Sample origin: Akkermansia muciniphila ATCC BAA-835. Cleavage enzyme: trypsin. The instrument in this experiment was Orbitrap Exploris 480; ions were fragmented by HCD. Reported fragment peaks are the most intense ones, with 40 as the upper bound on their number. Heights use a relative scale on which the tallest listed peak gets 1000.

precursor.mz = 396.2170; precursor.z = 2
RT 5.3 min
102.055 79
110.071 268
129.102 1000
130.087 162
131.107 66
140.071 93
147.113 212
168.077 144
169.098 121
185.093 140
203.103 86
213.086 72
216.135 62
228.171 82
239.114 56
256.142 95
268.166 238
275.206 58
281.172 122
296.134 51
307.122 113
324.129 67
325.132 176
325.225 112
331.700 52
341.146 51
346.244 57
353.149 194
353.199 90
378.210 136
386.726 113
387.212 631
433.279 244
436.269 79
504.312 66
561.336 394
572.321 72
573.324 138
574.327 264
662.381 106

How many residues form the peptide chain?
Residues: 8.

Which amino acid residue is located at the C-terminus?
Lysine, written K.

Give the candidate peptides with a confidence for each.
ETGASAKK 0.99

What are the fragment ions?
a(1) = 102.06, y(1)-H2O = 129.10, y(1)-NH3 = 130.09, y(1) = 147.11, a(2) = 203.10, b(2)-H2O = 213.09, y(2) = 275.21, y(6) 2+ = 281.17, y(7) 2+ = 331.70, b(4)-H2O = 341.15, y(3) = 346.24, p-H2O 2+ = 387.21, y(4) = 433.28, y(5) = 504.31, y(6) = 561.34, y(7) = 662.38

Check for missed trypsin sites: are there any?
Count: 1. Location: after K7.

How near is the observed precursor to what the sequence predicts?
That is an error of +1.2 ppm, since the calculated m/z is 396.2165.

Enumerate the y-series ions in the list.
y1, y2, y3, y4, y5, y6 and y7.